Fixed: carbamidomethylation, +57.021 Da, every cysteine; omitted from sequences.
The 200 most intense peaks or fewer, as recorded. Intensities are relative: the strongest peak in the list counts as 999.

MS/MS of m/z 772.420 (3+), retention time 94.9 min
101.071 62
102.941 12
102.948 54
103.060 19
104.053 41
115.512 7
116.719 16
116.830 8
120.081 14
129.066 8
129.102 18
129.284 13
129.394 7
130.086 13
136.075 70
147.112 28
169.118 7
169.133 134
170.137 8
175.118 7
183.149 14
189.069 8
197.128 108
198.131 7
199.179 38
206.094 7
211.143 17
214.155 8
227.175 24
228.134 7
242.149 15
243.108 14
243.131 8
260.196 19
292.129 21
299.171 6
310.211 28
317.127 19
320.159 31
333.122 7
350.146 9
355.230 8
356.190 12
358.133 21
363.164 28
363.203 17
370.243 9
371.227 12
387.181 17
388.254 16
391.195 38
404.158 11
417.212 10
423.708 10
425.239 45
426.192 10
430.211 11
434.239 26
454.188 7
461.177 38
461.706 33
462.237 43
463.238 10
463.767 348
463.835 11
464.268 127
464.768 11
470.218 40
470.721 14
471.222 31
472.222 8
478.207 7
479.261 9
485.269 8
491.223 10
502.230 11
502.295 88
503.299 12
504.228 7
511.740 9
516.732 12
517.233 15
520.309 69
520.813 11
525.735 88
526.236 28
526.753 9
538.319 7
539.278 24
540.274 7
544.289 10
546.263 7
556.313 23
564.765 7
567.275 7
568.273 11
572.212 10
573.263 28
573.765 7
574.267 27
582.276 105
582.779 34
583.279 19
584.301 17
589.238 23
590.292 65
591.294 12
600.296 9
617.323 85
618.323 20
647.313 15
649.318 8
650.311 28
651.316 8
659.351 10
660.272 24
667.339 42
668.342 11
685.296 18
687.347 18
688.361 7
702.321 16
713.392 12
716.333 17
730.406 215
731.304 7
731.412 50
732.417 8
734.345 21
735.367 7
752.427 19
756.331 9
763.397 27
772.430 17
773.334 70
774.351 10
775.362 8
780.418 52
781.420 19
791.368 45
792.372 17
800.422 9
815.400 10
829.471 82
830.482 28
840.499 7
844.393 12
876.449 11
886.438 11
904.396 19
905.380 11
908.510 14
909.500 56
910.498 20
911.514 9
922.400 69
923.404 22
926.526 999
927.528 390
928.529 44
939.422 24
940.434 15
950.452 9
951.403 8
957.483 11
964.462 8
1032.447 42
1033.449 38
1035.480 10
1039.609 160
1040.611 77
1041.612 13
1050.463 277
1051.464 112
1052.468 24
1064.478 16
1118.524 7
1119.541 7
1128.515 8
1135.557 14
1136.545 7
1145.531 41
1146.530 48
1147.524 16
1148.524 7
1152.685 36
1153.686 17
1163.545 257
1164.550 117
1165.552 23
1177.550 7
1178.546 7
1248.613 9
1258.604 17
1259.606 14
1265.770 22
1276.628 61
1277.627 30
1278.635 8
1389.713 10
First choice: VGYAAQGSGMQLIIPVLDNQLK - 99%
Chemical formula: C103H171N27O31S; Calculated monoisotopic mass: 2314.2355 Da; Intensity explained: 78%; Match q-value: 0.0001; Species: Marchantia polymorpha
Peak labels: 101.071 is Imm-Q, 104.053 is Imm-M, 129.102 is a2, 130.086 is y1-NH3, 136.075 is Imm-Y, 147.112 is y1, 169.133 is int PV-CO, 170.137 is int PV-CO 13C, 183.149 is int IP-CO, 189.069 is int GM, 197.128 is int PV, 198.131 is int PV 13C, 199.179 is int LI-CO, 211.143 is int IP, 214.155 is int QL-CO, 227.175 is int LI, 242.149 is int QL, 243.108 is int NQ, 260.196 is y2, 292.129 is int GYA, 310.211 is int IPV, 317.127 is int GMQ, 320.159 is b3, 333.122 is int GSGM, 355.230 is int QLI, 356.190 is int NQL, 358.133 is int DNQ, 363.164 is int GYAA, 363.203 is a4, 370.243 is y3-H2O, 371.227 is y3-NH3, 388.254 is y3, 391.195 is b4, 404.158 is int SGMQ, 425.239 is int PVLD, 430.211 is int GMQL, 434.239 is a5, 462.237 is b5, 463.238 is b5 13C, 463.767 is y8^2, 464.268 is y8^2 13C, 464.768 is y8^2 13C2, 485.269 is y4-NH3, 502.295 is y4, 503.299 is y4 13C, 520.309 is y9^2, 520.813 is y9^2 13C, 539.278 is int PVLDN, 573.263 is b6-NH3, 590.292 is b6, 591.294 is b6 13C, 600.296 is y5-NH3, 617.323 is y5, 618.323 is y5 13C, 647.313 is b7, 667.339 is int PVLDNQ, 668.342 is int PVLDNQ 13C, 716.333 is b8-H2O, 730.406 is y6, 731.412 is y6 13C, 732.417 is y6 13C2, 734.345 is b8, 791.368 is b9, 792.372 is b9 13C, 829.471 is y7, 830.482 is y7 13C, 904.396 is b10-H2O, 905.380 is b10-NH3, 908.510 is y8-H2O, 909.500 is y8-NH3, 910.498 is y8-NH3 13C, 922.400 is b10, 923.404 is b10 13C, 926.526 is y8, 927.528 is y8 13C, 928.529 is y8 13C2, 1032.447 is b11-H2O, 1033.449 is b11-H2O 13C, 1039.609 is y9, 1040.611 is y9 13C, 1041.612 is y9 13C2, 1050.463 is b11, 1051.464 is b11 13C, 1052.468 is b11 13C2, 1135.557 is a12, 1145.531 is b12-H2O, 1146.530 is b12-H2O 13C, 1147.524 is b12-H2O 13C2, 1148.524 is b12-H2O 13C3, 1152.685 is y10, 1153.686 is y10 13C, 1163.545 is b12, 1164.550 is b12 13C, 1165.552 is b12 13C2, 1265.770 is y11, 1276.628 is b13, 1277.627 is b13 13C, 1278.635 is b13 13C2, 1389.713 is b14

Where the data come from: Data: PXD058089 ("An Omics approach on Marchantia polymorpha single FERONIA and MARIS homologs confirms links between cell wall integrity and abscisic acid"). The biological material was derived from Marchantia polymorpha. Conditions of this sample: run type: fraction series; material: thallus with rhizoids; pooled conditions: Tak-1, Tak-2, Mpfer-1, Mpmri-1; extract: strong cation exchange fractionation; fraction: SCX fraction 5. Cleaved with trypsin. Fragmentation by HCD; spectra measured on Q Exactive Plus.